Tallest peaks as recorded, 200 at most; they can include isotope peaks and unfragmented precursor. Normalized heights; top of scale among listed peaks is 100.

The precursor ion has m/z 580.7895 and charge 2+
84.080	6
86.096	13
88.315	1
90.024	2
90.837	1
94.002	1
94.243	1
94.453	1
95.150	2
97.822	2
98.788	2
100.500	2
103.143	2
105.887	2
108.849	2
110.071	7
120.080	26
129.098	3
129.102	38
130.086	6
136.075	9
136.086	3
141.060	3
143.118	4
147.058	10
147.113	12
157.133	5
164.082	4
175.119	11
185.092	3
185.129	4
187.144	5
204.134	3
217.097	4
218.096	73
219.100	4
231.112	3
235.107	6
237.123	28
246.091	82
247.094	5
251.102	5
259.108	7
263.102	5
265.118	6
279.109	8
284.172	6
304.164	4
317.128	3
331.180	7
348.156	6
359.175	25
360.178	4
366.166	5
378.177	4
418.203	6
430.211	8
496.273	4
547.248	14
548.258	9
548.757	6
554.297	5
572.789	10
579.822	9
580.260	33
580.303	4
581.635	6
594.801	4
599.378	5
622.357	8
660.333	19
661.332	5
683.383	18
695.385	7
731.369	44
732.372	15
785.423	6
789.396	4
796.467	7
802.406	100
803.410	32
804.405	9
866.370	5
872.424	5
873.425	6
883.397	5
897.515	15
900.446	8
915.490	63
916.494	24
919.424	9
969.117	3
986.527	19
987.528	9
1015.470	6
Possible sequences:
1. [+43.0058]-MAIAALENER, 85%
2. another sequence or form, 15%
Modifications: carbamylation on the N-terminus; Monoisotopic mass: 1159.5656 Da; Explained intensity: 57%; Cleavages seen: 9 of 9; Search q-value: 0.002; Order not fixed by the main ion series: none
Assigned peaks: 175.119 is y1 | 304.164 is y2 | 418.203 is y3 | 547.248 is y4 | 660.333 is y5 | 731.369 is y6 | 802.406 is y7 | 915.490 is y8 | 986.527 is y9 | 246.091 is b2 | 359.175 is b3 | 430.211 is b4 | 147.058 is a1 | 218.096 is a2 | 331.180 is a3 | 157.133 is internal AI-CO | 185.129 is internal AI | 86.096 is immonium L/I | 219.100 is a2 13C | 247.094 is b2 13C | 360.178 is b3 13C | 661.332 is y5 13C | 732.372 is y6 13C | 803.410 is y7 13C | 916.494 is y8 13C | 987.528 is y9 13C

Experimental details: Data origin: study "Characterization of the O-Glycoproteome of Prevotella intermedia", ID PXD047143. The sample was prepared from Prevotella intermedia ATCC 25611 = DSM 20706. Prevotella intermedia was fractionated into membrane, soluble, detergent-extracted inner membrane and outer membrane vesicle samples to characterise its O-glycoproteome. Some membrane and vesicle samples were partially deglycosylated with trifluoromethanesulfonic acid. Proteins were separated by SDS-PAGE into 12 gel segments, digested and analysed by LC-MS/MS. Conditions of this sample: strain: ATCC 25611. Protease: trypsin. Instrument | Orbitrap Fusion Lumos.